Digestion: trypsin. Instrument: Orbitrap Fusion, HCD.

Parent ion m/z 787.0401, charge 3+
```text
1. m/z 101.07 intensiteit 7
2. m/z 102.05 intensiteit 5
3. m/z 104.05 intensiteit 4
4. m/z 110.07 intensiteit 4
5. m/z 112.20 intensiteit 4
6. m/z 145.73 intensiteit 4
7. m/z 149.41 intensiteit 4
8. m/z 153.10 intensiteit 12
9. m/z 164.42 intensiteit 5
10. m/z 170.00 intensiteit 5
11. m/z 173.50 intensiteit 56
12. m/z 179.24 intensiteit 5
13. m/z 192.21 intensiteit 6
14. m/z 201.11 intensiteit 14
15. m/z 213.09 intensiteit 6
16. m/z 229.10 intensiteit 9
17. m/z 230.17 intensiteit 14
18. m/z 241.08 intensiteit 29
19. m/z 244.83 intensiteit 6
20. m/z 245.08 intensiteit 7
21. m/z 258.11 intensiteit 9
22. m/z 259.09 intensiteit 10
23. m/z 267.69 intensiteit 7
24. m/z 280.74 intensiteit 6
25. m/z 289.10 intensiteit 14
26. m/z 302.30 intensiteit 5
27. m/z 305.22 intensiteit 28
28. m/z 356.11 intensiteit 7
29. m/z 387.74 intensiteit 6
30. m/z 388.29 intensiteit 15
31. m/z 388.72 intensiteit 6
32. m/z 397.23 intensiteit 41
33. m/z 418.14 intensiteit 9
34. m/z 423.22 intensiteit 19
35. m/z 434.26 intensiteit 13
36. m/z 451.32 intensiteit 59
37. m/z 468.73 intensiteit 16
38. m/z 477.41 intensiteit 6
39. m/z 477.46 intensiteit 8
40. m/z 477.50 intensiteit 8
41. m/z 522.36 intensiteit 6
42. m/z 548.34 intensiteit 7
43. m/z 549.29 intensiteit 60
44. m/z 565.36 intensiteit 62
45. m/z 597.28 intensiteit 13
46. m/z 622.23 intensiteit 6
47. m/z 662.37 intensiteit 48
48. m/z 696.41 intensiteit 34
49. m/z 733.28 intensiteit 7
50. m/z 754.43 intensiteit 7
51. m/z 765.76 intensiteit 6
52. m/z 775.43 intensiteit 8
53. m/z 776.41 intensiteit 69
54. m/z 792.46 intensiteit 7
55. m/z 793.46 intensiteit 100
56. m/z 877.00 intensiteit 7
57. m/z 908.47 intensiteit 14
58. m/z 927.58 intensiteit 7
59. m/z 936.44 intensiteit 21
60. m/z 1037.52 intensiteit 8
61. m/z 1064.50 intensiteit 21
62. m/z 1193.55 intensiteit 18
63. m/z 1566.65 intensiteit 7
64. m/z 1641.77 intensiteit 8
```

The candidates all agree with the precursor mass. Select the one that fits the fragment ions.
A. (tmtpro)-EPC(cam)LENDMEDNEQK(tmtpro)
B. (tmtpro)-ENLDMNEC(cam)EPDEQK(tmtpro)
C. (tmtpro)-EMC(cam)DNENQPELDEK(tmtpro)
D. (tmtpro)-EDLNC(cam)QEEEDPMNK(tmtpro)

Choice D ((tmtpro)-EDLNC(cam)QEEEDPMNK(tmtpro)).

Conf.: 0.99
Fragment ions: Q immonium at 101.07, E immonium at 102.05, M immonium at 104.05, int. PM-CO at 201.11, int. DP at 213.09, int. PM at 229.10, int. EE-H2O at 241.08, int. ED at 245.08, int. QE at 258.11, int. EE at 259.09, int. C(cam)Q at 289.10, whole tag at 305.22, y_4-NH3^2 at 388.72, y_4^2 at 397.23, int. C(cam)QE at 418.14, b_1 at 434.26, y_1 at 451.32, y_2-NH3 at 548.34, b_2 at 549.29, y_2 at 565.36, b_3 at 662.37, y_3 at 696.41, b_4 at 776.41, y_4 at 793.46, b_5 at 936.44, b_6 at 1064.50, b_7 at 1193.55, b_10 at 1566.65